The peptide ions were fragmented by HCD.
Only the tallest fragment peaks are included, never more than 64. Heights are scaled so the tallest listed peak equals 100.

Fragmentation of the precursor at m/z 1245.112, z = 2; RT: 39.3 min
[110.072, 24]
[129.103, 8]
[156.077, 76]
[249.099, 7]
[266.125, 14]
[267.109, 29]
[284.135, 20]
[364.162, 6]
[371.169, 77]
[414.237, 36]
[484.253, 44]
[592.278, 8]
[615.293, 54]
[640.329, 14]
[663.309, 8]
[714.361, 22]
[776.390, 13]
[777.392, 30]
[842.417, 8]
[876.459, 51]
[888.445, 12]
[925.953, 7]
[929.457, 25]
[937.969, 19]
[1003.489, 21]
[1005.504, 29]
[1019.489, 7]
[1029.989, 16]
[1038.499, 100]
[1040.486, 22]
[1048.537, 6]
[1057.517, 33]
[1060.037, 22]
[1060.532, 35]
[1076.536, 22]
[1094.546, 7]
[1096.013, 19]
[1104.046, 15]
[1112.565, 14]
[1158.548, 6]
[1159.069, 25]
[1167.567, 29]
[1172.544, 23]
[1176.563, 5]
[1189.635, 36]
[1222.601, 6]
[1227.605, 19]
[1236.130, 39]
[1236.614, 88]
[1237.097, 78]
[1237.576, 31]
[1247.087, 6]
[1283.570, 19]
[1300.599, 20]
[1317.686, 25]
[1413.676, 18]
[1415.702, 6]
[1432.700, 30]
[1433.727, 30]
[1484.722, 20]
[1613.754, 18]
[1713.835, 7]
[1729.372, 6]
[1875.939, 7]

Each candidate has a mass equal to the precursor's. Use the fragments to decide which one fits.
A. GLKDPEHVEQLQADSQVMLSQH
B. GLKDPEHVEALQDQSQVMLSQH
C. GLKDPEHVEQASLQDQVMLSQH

B, namely GLKDPEHVEALQDQSQVMLSQH.

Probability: 99%
Peaks accounted for: 110.072 H immonium, 156.077 y1, 266.125 y2-H2O, 267.109 y2-NH3, 284.135 y2, 364.162 int(PEH), 371.169 y3, 414.237 b4, 484.253 y4, 592.278 int(PEHVE), 615.293 y5, 640.329 b6, 663.309 int(PEHVEA), 714.361 y6, 777.392 b7, 842.417 y7, 876.459 b8, 888.445 b16++, 929.457 y8, 937.969 b17++, 1003.489 b18++, 1005.504 b9, 1029.989 y18-NH3++, 1038.499 y18++, 1040.486 y9-NH3, 1057.517 y9, 1060.037 b19++, 1060.532 b19++ isotope, 1076.536 b10, 1094.546 b20-H2O++, 1096.013 y19++, 1159.069 b21-NH3++, 1167.567 b21++, 1172.544 y10, 1189.635 b11, 1236.614 p-NH3++, 1283.570 y11-NH3, 1300.599 y11, 1317.686 b12, 1413.676 y12, 1415.702 b13-NH3, 1432.700 b13, 1484.722 y13, 1613.754 y14